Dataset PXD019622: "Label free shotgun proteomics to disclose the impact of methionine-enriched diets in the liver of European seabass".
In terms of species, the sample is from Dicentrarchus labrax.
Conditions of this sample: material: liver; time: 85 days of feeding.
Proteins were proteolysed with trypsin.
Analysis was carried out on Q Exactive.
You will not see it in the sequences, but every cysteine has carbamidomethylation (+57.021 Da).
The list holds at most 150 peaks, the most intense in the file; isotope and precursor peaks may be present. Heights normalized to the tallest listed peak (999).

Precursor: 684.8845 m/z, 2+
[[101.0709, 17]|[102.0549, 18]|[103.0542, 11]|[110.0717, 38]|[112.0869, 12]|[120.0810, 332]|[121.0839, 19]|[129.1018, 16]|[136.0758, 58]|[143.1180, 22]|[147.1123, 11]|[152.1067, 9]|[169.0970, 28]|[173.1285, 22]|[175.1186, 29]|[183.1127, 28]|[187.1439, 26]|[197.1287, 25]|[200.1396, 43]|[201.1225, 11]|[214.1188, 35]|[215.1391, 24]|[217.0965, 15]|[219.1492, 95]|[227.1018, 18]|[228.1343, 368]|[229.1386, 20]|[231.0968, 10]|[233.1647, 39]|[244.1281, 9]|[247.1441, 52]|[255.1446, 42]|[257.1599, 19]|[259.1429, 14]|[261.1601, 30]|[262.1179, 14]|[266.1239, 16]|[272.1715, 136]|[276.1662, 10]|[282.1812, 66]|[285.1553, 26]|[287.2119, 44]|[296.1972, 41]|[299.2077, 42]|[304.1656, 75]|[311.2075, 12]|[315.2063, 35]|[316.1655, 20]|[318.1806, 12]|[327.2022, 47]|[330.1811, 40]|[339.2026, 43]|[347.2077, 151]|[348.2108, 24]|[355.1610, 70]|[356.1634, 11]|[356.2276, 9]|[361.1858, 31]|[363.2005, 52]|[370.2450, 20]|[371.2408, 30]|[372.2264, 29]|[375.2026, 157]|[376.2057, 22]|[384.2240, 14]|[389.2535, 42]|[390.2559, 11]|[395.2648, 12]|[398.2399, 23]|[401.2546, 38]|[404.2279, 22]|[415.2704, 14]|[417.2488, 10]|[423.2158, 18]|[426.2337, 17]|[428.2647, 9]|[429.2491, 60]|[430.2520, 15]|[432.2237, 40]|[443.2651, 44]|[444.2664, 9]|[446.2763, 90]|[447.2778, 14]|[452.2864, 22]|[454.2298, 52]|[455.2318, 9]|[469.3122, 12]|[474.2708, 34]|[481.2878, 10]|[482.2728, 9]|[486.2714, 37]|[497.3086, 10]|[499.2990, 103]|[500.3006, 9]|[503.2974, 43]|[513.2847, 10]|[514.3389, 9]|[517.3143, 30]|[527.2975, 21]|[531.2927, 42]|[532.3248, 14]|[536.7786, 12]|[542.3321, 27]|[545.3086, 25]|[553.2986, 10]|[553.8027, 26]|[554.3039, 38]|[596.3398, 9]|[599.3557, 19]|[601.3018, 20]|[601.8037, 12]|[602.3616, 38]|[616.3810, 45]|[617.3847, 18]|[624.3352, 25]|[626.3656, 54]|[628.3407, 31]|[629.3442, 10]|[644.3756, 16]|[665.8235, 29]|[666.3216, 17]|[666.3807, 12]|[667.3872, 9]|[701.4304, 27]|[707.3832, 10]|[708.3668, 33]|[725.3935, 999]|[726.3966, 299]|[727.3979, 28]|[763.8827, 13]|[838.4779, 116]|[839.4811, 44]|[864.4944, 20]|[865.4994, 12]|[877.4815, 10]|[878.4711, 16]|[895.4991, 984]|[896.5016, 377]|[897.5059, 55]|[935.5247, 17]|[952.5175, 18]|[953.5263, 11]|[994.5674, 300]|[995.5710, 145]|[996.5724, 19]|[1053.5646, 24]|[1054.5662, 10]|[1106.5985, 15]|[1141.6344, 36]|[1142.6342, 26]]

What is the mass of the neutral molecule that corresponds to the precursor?
1367.754 Da, calculated as (m/z − 1.00728) × 2.

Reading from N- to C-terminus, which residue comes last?
Arginine (R)

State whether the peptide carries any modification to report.
The answer is no.

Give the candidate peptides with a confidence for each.
GGLFVGLPEQVPR (very high)

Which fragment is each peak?
mz,ion
101.0709,imm. Q
102.0549,imm. E
112.0869,imm. R-17
120.0810,imm. F
121.0839,imm. F 13C
175.1186,y1
197.1287,int(VP)
200.1396,a3
219.1492,int(FV-28)
227.1018,int(PE)
228.1343,b3
229.1386,b3 13C
233.1647,int(LF-28)
247.1441,int(FV)
255.1446,y2-17
261.1601,int(LF)
272.1715,y2
304.1656,int(FVG)
318.1806,int(GLF)
347.2077,a4
348.2108,a4 13C
355.1610,int(PEQ)
356.1634,int(PEQ) 13C
363.2005,y6^2+
371.2408,y3
375.2026,b4
376.2057,b4 13C
417.2488,int(GLFV)
446.2763,a5
447.2778,a5 13C
454.2298,int(PEQV)
455.2318,int(PEQV) 13C
474.2708,b5
481.2878,y4-18
482.2728,y4-17
499.2990,y4
500.3006,y4 13C
503.2974,a6
513.2847,b6-18
531.2927,b6
616.3810,a7
617.3847,a7 13C
626.3656,b7-18
628.3407,y5
629.3442,y5 13C
644.3756,b7
707.3832,y6-18
708.3668,y6-17
725.3935,y6
726.3966,y6 13C
727.3979,y6 13C2
838.4779,y7
839.4811,y7 13C
877.4815,y8-18
878.4711,y8-17
895.4991,y8
896.5016,y8 13C
897.5059,y8 13C2
994.5674,y9
995.5710,y9 13C
996.5724,y9 13C2
1141.6344,y10
1142.6342,y10 13C

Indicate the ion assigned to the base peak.
The peak at m/z 725.3935 is assigned to y6, which represents the last 6 residues (PEQVPR), charge 1+.

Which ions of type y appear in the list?
y1, y2, y3, y4, y5, y6, y7, y8, y9 and y10.